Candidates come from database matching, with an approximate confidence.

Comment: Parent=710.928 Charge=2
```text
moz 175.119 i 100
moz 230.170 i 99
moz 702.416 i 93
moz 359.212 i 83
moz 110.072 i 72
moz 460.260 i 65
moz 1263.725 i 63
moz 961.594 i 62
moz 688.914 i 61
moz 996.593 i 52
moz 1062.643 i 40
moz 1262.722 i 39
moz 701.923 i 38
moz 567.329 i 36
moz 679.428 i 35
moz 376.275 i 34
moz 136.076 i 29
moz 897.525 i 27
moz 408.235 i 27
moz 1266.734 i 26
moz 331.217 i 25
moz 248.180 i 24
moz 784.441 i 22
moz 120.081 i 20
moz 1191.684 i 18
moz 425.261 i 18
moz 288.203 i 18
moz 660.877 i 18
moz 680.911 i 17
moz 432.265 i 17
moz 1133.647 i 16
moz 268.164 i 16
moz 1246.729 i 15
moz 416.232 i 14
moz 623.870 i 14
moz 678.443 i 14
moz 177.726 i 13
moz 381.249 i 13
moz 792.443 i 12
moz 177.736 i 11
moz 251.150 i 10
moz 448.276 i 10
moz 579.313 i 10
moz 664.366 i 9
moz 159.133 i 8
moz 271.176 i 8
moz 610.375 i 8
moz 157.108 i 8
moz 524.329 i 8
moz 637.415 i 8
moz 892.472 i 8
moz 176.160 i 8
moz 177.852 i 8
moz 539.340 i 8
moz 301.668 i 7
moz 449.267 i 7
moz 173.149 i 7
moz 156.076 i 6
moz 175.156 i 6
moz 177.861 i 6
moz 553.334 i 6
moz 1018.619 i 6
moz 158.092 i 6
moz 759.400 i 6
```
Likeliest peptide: (+229.16)-ETPLNLVHLR [confident]
Molecular formula: C61[13C]4H110N17[15N]O17 | Calculated mass: 1419.8401 Da | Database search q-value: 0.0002 | Protein: Flavin prenyltransferase UbiX (ubiX, A0ABX6NK58) | Precursor neutral mass: 1419.841 Da
Peak assignments:
175.119	y1
288.203	y2
425.261	y3
524.329	y4
637.415	y5
961.594	y8
1062.643	y9
359.212	b1
460.260	b2
784.441	b5
897.525	b6
996.593	b7
1133.647	b8
567.329	b8 2+
1246.729	b9
623.870	b9 2+
157.108	y1-H2O
158.092	y1-NH3
271.176	y2-NH3
408.235	y3-NH3
331.217	a1
432.265	a2
701.923	precursor-H2O 2+
702.416	precursor-NH3 2+
251.150	int HL
110.072	immonium H
230.170	tag ion

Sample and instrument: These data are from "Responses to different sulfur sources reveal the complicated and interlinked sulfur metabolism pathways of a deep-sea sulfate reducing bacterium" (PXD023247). The sample under study is from Oceanidesulfovibrio marinus. The sample: run type: fraction series; strain: CS1; material: cells. Peptides were generated by digestion with trypsin. MS instrument: Q Exactive Plus | fragmentation: HCD.